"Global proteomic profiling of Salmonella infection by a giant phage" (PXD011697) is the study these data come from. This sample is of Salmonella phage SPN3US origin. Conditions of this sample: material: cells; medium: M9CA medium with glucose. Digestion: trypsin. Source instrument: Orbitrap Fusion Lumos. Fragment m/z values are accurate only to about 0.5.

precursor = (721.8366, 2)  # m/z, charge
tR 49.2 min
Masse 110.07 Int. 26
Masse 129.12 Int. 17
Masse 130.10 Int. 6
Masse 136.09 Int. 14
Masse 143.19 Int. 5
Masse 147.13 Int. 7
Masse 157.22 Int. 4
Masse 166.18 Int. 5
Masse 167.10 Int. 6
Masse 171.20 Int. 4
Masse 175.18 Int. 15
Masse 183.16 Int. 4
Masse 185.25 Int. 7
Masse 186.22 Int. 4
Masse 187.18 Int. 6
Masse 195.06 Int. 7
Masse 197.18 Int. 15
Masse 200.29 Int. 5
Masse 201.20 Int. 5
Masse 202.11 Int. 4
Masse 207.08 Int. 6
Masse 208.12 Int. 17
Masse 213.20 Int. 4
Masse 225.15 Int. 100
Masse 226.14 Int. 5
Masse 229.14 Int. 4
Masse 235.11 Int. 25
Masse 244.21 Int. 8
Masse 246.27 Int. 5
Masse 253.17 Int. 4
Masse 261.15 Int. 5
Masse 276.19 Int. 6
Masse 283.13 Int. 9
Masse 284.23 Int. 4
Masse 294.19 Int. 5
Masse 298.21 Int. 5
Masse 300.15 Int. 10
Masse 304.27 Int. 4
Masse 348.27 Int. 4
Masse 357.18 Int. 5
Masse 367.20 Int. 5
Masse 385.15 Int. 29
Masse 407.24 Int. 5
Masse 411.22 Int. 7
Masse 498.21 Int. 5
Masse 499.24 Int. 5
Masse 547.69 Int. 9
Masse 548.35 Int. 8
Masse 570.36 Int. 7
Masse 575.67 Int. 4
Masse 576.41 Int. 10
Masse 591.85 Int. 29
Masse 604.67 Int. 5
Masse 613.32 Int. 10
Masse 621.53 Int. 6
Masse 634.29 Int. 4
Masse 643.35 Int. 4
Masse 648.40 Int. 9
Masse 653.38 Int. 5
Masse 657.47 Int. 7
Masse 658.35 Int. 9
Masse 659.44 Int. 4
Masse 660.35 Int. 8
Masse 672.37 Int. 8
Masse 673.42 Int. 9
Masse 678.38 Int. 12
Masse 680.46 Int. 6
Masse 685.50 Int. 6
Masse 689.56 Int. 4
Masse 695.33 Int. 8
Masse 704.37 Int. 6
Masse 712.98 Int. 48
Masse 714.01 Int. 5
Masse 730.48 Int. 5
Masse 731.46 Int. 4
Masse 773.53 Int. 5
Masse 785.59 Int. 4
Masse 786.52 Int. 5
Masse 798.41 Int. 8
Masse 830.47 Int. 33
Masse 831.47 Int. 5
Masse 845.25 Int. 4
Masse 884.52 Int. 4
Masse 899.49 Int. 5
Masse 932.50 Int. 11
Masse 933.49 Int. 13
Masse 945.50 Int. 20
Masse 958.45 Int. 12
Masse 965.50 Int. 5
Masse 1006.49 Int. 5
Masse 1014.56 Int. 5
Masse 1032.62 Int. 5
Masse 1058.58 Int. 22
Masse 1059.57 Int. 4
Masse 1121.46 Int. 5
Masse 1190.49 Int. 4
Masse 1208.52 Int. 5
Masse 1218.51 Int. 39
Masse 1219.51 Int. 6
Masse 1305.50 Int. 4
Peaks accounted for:
110.07,imm(H)
197.18,a2
207.08,b2-H2O
208.12,b2-NH3
225.15,b2
261.15,y2
357.18,a3
367.20,b3-H2O
385.15,b3
498.21,b4
591.85,b10 2+
613.32,b5
643.35,y5-NH3
648.40,b11 2+
660.35,y5
678.38,y11 2+
712.98,precursor-H2O 2+
773.53,y6
830.47,y7
831.47,y7 isotope
945.50,y8
1058.58,y9
1059.57,y9 isotope
1218.51,y10
1219.51,y10 isotope
Top hit: SHC[+57.0215]LDGIRQDIE
Estimated confidence: secure, 99%
Error: -2.3 ppm
Matched intensity: 49%
Bonds covered: 9 of 11
Protein's organism: Salmonella phage
Neutral mass: 1441.659 Da